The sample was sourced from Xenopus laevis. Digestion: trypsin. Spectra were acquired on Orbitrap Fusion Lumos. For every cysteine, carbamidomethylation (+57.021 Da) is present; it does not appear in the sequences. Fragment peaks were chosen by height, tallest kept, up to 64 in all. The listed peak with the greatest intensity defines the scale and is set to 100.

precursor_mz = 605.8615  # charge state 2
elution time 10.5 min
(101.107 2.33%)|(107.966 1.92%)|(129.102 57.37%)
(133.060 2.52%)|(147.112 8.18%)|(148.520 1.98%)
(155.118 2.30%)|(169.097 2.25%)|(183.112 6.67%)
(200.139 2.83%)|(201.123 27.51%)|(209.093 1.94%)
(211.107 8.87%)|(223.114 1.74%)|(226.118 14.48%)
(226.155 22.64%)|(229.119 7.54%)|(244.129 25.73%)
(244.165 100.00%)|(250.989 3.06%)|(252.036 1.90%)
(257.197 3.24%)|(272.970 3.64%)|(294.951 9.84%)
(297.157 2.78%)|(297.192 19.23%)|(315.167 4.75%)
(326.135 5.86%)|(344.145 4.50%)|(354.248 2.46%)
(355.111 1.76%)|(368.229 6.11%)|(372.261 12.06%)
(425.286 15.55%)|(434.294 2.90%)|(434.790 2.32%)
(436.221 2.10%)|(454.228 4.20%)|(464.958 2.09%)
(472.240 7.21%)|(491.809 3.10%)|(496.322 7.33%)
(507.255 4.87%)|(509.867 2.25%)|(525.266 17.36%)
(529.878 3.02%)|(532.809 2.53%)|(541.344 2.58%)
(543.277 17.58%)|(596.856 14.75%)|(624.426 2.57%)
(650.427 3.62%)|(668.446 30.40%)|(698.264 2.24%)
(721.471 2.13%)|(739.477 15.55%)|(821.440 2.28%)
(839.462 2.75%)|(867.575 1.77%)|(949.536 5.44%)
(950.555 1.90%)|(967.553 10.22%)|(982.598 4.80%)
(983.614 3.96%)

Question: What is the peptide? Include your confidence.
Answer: EVDKAPAKKPK (99%)

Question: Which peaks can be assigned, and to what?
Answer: y2 at 244.165 | y1-H2O at 129.102 | y6 at 668.446 | a2 at 201.123 | internal DK at 244.129 | y2-H2O at 226.155 | internal KAP at 297.192 | b5 at 543.277 | b5-H2O at 525.266 | internal PAKK at 425.286 | y7 at 739.477 | prec-H2O 2+ at 596.856 | y3 at 372.261 | b9 at 967.553 | b2-H2O at 211.107 | y1 at 147.112 | b2 at 229.119 | b4 at 472.240 | internal KAPA at 368.229 | b3-H2O at 326.135 | b9-H2O at 949.536 | y9 at 982.598 | internal DKA at 315.167 | b3 at 344.145 | b4-H2O at 454.228 | internal KK at 257.197 | y9 2+ at 491.809 | y8 2+ at 434.294 | internal KA at 200.139 | b8 at 839.462 | y10 2+ at 541.344 | b10 2+ at 532.809 | y3-H2O at 354.248 | imm. K at 101.107 | internal AP at 169.097 | y8 at 867.575

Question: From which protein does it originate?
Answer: Protein B4 (b4, P15308), residues 213 to 223; the same sequence is also encoded elsewhere (other genes: 2).

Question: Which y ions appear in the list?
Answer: y1, y2, y3, y6, y7, y8, y9 and y10.

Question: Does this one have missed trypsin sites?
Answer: 2, namely after K4 and K8.